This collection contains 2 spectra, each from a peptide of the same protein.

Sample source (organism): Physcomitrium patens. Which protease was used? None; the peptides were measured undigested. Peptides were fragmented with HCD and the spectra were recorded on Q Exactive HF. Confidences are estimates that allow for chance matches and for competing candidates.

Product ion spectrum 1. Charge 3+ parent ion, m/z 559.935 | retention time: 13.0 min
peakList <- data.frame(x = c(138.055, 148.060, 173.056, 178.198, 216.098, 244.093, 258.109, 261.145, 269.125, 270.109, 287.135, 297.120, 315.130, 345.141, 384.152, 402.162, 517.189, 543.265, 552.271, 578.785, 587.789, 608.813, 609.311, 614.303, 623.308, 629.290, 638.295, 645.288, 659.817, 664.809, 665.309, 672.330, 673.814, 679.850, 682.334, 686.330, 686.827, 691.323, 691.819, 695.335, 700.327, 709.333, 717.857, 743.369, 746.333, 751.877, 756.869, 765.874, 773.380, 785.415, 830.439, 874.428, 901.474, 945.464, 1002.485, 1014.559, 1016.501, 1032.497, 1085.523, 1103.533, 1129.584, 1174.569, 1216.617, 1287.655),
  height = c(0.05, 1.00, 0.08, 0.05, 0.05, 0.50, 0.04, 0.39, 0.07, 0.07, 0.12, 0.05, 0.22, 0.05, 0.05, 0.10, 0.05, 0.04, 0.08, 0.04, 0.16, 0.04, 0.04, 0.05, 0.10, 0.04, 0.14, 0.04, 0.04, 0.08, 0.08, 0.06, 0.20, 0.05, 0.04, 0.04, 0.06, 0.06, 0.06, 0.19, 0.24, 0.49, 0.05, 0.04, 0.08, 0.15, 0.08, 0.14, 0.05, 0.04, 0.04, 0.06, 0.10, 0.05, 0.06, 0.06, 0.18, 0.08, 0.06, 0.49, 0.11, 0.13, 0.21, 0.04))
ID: GDAASDKTKQGTDAALE (0.95)
Marked peaks:
ion	m/z
y1	148.060
y2	261.145
y13++	682.334
y14++	717.857
b2	173.056
b3	244.093
b4	315.130
b5	402.162
b6	517.189
b7	645.288
b8	746.333
b9	874.428
b10	1002.485
b13++	638.295
b14++	673.814
b15++	709.333
b16++	765.874
b4-H2O	297.120
b5-H2O	384.152
b13-H2O++	629.290
b14-H2O++	664.809
b15-H2O++	700.327
b16-H2O++	756.869
a3	216.098
a4	287.135
internal DAA	258.109
internal DAAS	345.141
b14-H2O++ 13C	665.309

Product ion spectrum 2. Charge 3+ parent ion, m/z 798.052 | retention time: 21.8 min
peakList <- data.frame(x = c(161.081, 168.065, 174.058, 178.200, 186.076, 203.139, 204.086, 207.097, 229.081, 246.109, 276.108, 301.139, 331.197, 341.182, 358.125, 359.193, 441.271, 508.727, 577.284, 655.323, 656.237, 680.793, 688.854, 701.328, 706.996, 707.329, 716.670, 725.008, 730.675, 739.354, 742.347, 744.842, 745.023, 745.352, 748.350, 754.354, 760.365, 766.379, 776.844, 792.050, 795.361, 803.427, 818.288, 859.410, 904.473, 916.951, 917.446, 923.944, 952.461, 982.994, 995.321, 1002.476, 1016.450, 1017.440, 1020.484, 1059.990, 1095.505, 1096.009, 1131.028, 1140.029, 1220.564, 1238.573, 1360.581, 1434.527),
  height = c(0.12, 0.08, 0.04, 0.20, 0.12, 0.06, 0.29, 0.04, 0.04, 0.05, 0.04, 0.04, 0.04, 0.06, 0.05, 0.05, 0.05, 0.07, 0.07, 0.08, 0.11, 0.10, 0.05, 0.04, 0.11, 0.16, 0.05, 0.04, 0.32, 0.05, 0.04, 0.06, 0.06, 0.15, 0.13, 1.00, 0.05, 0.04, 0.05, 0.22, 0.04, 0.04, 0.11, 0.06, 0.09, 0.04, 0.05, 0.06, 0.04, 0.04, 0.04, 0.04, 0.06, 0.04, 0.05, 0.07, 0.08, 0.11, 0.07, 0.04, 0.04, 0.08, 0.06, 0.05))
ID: [Acetyl]-ADEAKMRGDAASDKTKQGTDAAL (0.99)
Marked peaks:
ion	m/z
y2	203.139
y8	803.427
y9	904.473
y14++	688.854
y22+++	760.365
b2	229.081
b3	358.125
b9	1016.450
b9++	508.727
b13	1360.581
b13++	680.793
b14++	744.842
b15++	795.361
b16++	859.410
b19++	1002.476
b20++	1059.990
b21++	1095.505
b22++	1131.028
p-H2O+++	792.050
b21++ 13C	1096.009

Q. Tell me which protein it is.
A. Uncharacterized protein (LOC112284879, A9SG80).

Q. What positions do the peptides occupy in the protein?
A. ADEAKMRGDAASDKTKQGTDAAL (2-24), GDAASDKTKQGTDAALE (9-25).

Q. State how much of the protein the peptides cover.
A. Coverage by residue: 24 of 558 (4%).